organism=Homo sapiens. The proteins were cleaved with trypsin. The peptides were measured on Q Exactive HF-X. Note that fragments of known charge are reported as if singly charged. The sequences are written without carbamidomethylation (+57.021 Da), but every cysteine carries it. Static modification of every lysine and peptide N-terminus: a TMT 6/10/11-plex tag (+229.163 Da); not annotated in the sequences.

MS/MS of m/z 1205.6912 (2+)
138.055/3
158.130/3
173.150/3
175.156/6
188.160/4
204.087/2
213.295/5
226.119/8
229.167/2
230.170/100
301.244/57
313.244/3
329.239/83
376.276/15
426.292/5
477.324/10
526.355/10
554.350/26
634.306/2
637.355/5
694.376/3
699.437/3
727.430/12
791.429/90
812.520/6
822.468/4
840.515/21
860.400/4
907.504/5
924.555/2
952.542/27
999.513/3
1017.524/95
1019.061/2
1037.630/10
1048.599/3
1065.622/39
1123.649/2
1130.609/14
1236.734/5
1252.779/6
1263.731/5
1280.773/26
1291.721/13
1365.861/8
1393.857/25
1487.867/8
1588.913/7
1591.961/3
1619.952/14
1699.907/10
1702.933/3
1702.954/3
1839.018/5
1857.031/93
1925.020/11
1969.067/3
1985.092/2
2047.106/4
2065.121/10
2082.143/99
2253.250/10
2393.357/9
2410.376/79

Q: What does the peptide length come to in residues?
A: The peptide has 16 residues.

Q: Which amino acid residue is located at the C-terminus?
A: Lysine [K].

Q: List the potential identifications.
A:
1) VPQPGNTKIPEPGCTK (99%)

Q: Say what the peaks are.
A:
PQ internal	226.12
cleaved tag	230.17
a1	301.24
b1	329.24
y1	376.28
b2	426.29
y2	477.32
a3	526.36
b3	554.35
y3	637.36
y4	694.38
PGNTK internal	727.43
y5	791.43
b6	822.47
PGNTKI internal	840.52
y7-H2O	999.51
y7	1017.52
y8	1130.61
a8	1252.78
b8	1280.77
a9	1365.86
b9	1393.86
y9	1487.87
y10	1588.91
a11	1591.96
b11	1619.95
y11	1702.95
y13-H2O	1839.02
y13	1857.03
y14	1985.09
y15-NH3	2065.12
y15	2082.14
precursor	2410.38

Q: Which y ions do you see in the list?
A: y1, y2, y3, y4, y5, y7, y8, y9, y10, y11, y13, y14 and y15.

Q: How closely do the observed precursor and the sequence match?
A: Theory gives m/z 1205.6902; the error is then +0.8 ppm.

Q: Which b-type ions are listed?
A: b1, b2, b3, b6, b8, b9 and b11.

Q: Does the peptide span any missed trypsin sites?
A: Missed after K8; count 1.